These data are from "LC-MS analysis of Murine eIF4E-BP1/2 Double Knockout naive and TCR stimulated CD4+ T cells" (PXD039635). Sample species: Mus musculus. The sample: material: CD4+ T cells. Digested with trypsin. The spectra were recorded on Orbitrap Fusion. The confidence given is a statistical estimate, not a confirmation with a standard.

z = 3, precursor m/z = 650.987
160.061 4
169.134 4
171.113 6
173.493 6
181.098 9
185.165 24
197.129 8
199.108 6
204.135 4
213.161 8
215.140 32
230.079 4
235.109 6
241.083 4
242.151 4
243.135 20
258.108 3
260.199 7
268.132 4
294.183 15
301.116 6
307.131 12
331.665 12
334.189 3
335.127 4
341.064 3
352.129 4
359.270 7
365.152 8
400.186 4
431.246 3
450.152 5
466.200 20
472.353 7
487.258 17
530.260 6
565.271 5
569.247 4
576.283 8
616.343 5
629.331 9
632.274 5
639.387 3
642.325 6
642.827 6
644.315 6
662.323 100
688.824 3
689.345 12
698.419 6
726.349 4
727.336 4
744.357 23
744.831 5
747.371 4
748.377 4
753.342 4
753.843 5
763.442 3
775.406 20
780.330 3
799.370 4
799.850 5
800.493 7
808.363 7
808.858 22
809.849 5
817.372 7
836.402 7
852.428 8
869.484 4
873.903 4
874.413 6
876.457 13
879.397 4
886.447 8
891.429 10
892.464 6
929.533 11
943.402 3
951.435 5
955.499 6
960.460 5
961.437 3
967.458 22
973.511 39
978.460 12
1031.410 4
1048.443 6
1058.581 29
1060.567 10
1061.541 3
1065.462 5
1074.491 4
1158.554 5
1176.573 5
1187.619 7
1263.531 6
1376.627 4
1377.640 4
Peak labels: 204.135 [y2], 365.152 [y3], 466.200 [y4], 565.271 [y5], 662.323 [y6], 331.665 [y6^2+], 775.406 [y7], 876.457 [y8], 973.511 [y9], 487.258 [y9^2+], 530.260 [b5], 629.331 [b6], 744.357 [b7], 891.429 [b8], 978.460 [b9], 1176.573 [b11], 874.413 [b16^2+], 644.315 [y6-18], 955.499 [y9-18], 726.349 [b7-18], 727.336 [b7-17], 961.437 [b9-17], 1158.554 [b11-18], 301.116 [NDA internal], 400.186 [NDAV internal]
Suggested sequence: TKNDAVDFSPTLPVTC(cm)GK - secure
Theoretical neutral mass: 1949.9404 Da
Bond coverage: 12 of 17
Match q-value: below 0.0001
Order taken from the database: T1-A5, G17-K18